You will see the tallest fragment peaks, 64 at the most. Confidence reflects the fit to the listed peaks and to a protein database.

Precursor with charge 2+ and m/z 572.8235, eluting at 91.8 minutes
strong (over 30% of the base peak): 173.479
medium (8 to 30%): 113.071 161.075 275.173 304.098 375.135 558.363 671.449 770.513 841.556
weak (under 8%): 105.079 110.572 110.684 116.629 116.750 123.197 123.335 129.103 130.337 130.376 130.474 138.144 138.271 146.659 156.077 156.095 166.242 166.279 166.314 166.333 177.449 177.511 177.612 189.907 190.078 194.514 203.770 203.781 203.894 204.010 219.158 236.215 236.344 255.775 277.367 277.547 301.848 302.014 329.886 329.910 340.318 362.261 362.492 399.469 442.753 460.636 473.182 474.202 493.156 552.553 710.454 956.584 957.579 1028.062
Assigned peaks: 275.173 y3 +AGK, 558.363 y6 +GLI, 671.449 y7 +L, 770.513 y8 +V, 841.556 y9 +A, 956.584 y10 +D, 304.098 b2 +[Carbamidomethyl]-MD, 375.135 b3 +A, 474.202 b4 +V, 129.103 y1-H2O, 161.075 a1
Interpretation: [Carbamidomethyl]-MDAVLGLIAGK
Estimated confidence: strong
Precursor mass error: +0.2 ppm
Protein: Uncharacterized protein (DVU_0851, Q72DS8)
Order taken from the database: G6-I8, A9-K11

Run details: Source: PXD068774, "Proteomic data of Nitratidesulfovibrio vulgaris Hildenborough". The biological source of the sample is Nitratidesulfovibrio vulgaris str. Hildenborough. The study examines how the sulfonamide antibiotic sulfamethoxazole (SMX) affects the physiology and proteome of the sulfate-reducing bacterium Nitratidesulfovibrio vulgaris Hildenborough, which transforms SMX anaerobically. Triplicate cultures grown on hydrogen plus acetate with sulfate, with or without 100 µM SMX, and SMX cultures grown with lactate and sulfate were harvested in stationary phase for label-free shotgun proteomics. Cell pellets freeze-thaw lysed, deoxycholate, DTT/IAA, in-solution trypsin digestion, BSA spike, C18 ziptip desalting; nanoLC C18 120-min gradient, Orbitrap Fusion positive mode, CID MS2 in ion trap, label-free. Conditions of this sample: strain: Hildenborough DSM 644; material: whole cell pellet; treatment: no sulfamethoxazole; dose: 0 µM; medium: hydrogen, acetate, sulfate; time: day 31, late stationary phase; extract: tryptic digest of crude extract. Digestion enzyme: trypsin. Instrument: Orbitrap Fusion; fragmentation: HCD.